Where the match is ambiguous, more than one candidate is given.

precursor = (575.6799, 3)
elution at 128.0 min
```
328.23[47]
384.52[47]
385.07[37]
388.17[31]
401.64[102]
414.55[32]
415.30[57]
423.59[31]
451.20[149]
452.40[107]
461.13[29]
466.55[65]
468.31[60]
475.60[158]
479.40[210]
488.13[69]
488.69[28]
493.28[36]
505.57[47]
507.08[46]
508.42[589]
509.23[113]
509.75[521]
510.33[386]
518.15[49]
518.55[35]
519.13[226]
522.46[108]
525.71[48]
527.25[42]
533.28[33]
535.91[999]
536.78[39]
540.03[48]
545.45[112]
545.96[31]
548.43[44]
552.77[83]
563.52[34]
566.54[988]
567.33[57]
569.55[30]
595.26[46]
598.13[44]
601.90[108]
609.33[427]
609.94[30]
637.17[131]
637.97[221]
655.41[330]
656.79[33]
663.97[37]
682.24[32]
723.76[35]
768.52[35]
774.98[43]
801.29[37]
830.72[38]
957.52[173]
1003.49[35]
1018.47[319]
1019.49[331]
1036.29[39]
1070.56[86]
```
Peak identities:
451.20: y1
508.42: y2
655.41: y3
328.23: y3^2+
768.52: y4
522.46: y6^2+
468.31: b1
415.30: b4^2+
957.52: b5
479.40: b5^2+
1070.56: b6
535.91: b6^2+
609.33: b7^2+
637.97: b8^2+
509.23: y2 iso1
Suggested sequence: [TMTpro]-YTLFQIFGK[TMTpro]
Match confidence: 0.99
Modifications: a TMTpro tag on the N-terminus and a TMTpro tag on K9 | Molecular formula: C72[13C]14H131N13[15N]4O19 | Monoisotopic mass: 1724.0158 Da | Bonds covered: 7 of 8 | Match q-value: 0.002 | Residues the ladder does not order: T2-L3

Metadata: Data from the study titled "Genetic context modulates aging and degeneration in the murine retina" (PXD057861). The sample derives from Mus musculus. Sample details: material: retina; mixed conditions: nine mouse strains at 4, 12 and 18 months, both sexes, plus pooled carrier channel. The sample was digested using trypsin. Fragmentation was carried out by CID, with Orbitrap Eclipse as the instrument. Fragments were measured at unit resolution, so match them within 0.5 m/z.